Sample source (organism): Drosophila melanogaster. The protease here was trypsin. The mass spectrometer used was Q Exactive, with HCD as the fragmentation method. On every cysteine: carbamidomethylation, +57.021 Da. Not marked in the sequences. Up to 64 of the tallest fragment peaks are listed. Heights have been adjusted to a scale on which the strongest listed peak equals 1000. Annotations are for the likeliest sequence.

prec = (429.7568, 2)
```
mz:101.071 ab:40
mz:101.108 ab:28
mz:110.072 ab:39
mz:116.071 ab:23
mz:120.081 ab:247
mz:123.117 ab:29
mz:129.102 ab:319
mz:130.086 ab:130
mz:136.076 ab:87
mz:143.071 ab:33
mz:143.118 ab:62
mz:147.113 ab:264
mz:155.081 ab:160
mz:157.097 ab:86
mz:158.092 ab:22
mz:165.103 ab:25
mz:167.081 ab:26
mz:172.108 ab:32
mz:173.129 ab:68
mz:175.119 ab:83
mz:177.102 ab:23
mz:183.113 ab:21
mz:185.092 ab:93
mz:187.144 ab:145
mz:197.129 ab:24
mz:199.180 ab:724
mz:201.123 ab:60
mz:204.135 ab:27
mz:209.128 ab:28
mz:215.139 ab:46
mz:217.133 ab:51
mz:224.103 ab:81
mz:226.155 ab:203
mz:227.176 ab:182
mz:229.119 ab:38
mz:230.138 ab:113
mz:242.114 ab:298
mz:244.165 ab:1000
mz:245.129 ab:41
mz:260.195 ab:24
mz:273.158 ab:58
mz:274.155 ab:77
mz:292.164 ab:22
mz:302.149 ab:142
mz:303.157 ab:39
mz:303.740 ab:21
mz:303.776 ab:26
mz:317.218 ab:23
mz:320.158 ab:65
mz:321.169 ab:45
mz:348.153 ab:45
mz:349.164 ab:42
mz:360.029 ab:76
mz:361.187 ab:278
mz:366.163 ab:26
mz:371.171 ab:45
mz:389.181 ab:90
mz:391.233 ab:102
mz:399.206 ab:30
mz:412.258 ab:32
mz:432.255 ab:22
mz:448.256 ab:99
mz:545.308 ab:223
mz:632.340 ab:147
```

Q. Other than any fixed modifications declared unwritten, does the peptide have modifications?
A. Negative.

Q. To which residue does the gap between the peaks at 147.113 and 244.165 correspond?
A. The gap amounts to 97.052; the matching residue is proline (P) at residue mass 97.053.

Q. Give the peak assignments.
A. {"y1": 147.11, "y2": 244.17, "y3": 391.23, "y4": 448.26, "y5": 545.31, "y5^2+": 273.16, "y6": 632.34, "b2": 227.18, "y1-18": 129.10, "y1-17": 130.09, "y2-18": 226.16, "a2": 199.18, "internal PG": 155.08, "internal SP-28": 157.10, "internal SP-18": 167.08, "internal LS-28": 173.13, "internal LS-18": 183.11, "internal SP": 185.09, "internal LS": 201.12, "internal FP-28": 217.13, "internal SPG-18": 224.10, "internal SPG": 242.11, "internal FP": 245.13, "internal PGF": 302.15, "internal SPGF": 389.18, "immonium K": 101.11, "immonium F": 120.08}

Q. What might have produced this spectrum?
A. LLSPGFPK - 99%

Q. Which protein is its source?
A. Terminal uridylyltransferase Tailor (Tailor, Q9VI58), residues 250 to 257.

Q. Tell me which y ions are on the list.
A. y1, y2, y3, y4, y5 and y6.

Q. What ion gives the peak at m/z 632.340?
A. m/z 632.340 is y6: the last 6 residues (SPGFPK), charge 1+.